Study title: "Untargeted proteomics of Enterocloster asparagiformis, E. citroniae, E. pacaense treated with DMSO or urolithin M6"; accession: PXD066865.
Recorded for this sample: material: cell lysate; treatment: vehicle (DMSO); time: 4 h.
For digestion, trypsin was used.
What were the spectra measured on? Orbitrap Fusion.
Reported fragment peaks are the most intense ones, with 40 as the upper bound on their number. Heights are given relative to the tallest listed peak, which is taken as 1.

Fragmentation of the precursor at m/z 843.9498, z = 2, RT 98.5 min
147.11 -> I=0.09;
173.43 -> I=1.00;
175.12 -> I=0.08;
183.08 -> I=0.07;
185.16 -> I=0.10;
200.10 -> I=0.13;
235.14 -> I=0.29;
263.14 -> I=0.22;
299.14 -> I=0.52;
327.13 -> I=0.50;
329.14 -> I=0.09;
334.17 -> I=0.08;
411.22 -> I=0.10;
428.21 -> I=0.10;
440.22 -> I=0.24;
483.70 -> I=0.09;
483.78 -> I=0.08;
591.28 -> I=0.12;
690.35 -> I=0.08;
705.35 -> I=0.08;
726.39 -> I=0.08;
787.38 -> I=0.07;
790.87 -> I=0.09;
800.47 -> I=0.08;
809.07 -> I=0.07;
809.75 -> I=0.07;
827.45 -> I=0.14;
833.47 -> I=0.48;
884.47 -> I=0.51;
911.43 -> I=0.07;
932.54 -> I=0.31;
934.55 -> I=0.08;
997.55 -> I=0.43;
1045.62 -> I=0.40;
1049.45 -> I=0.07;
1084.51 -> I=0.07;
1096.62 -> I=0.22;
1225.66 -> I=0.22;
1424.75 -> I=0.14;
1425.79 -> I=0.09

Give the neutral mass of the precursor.
It is 1685.885 Da, since (m/z − 1.00728) × 2 gives that value.

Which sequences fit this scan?
YVAQEVLGTTTITYK
Confidence: almost certain

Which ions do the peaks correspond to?
mz,ion
147.11,y1
235.14,a2
263.14,b2
329.14,internal AQE
334.17,b3
411.22,y3
428.21,internal VAQE
591.28,b5
690.35,b6
726.39,y6
827.45,y7
884.47,y8
997.55,y9
1096.62,y10
1225.66,y11
1424.75,y13

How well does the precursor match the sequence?
Against the calculated m/z of 843.9511, the error is -1.5 ppm.

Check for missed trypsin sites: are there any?
There are none.

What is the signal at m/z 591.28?
m/z 591.28 = b5; the first 5 residues (YVAQE), charge 1+.

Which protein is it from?
Lysine--tRNA ligase (lysS, C0D2S7, [Clostridium] asparagiforme), residues 290 to 304.